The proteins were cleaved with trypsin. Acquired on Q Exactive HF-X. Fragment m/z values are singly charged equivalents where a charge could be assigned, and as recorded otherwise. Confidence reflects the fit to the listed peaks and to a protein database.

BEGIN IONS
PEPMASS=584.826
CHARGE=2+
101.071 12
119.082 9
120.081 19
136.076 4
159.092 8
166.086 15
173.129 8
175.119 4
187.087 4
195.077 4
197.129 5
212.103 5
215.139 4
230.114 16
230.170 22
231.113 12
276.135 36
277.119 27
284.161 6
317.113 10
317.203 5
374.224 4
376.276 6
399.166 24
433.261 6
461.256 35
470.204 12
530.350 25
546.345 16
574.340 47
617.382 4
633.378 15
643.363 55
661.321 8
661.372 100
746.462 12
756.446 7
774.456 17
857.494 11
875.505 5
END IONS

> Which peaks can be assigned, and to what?
m/z 101.071: Q immonium
m/z 120.081: F immonium
m/z 166.086: y1
m/z 197.129: int LT-H2O
m/z 212.103: int TQ-H2O
m/z 215.139: int LT
m/z 230.114: int TQ
m/z 230.170: intact tag
m/z 276.135: y2-H2O
m/z 277.119: y2-NH3
m/z 317.203: b1
m/z 374.224: b2
m/z 433.261: a3
m/z 461.256: b3
m/z 546.345: a4
m/z 574.340: b4
m/z 633.378: a5
m/z 643.363: b5-H2O
m/z 661.372: b5
m/z 746.462: a6
m/z 756.446: b6-H2O
m/z 774.456: b6
m/z 857.494: b7-H2O
m/z 875.505: b7

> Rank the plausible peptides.
1. (tmt)-SGSLSLTQF	0.99

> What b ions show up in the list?
b1, b2, b3, b4, b5, b6 and b7.

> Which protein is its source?
Desmoplakin (DSP, P15924), residues 2549 to 2557.